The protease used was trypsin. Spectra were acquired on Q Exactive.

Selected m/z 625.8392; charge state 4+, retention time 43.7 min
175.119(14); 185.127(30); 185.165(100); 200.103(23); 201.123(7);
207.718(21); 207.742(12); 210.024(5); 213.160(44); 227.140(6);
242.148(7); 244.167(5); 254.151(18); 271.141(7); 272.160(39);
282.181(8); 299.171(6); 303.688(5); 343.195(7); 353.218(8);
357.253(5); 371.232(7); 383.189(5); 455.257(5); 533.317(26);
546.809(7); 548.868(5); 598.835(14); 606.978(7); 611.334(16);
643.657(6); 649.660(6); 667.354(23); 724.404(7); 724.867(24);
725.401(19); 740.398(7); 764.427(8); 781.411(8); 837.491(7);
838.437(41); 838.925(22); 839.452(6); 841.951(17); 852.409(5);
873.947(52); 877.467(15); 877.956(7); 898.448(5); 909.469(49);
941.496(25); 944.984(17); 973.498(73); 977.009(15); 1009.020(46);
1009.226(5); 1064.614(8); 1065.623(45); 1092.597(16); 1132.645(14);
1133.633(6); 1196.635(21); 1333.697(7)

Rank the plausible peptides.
{"VLSALAGAAANLDHPM(ox)LVERPNPK": "99%"}

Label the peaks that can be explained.
| m/z | ion |
|---|---|
| 185.127 | int AL |
| 185.165 | a2 |
| 200.103 | int AGA |
| 201.123 | int LS |
| 213.160 | b2 |
| 227.140 | y2-NH3 |
| 242.148 | int LAG |
| 244.167 | y2 |
| 254.151 | int LSA-H2O |
| 271.141 | int AGAA |
| 272.160 | int LSA |
| 282.181 | b3-H2O |
| 299.171 | int ANL |
| 343.195 | int SALA |
| 353.218 | b4-H2O |
| 371.232 | b4 |
| 455.257 | y4 |
| 598.835 | y10++ |
| 667.354 | y11++ |
| 724.867 | y12++ |
| 740.398 | y6 |
| 781.411 | y13++ |
| 838.437 | y14++ |
| 841.951 | y15-CH4SO++ |
| 873.947 | y15++ |
| 877.467 | y16-CH4SO++ |
| 909.469 | y16++ |
| 941.496 | y18-CH4SO++ |
| 944.984 | y17++ |
| 973.498 | y18++ |
| 1009.020 | y19++ |
| 1132.645 | y10-CH4SO |
| 1196.635 | y10 |
| 1333.697 | y11 |

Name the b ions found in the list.
b2 and b4.

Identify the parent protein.
ATP synthase gamma chain (atpG, A0A9R0P518), residues 53 to 76.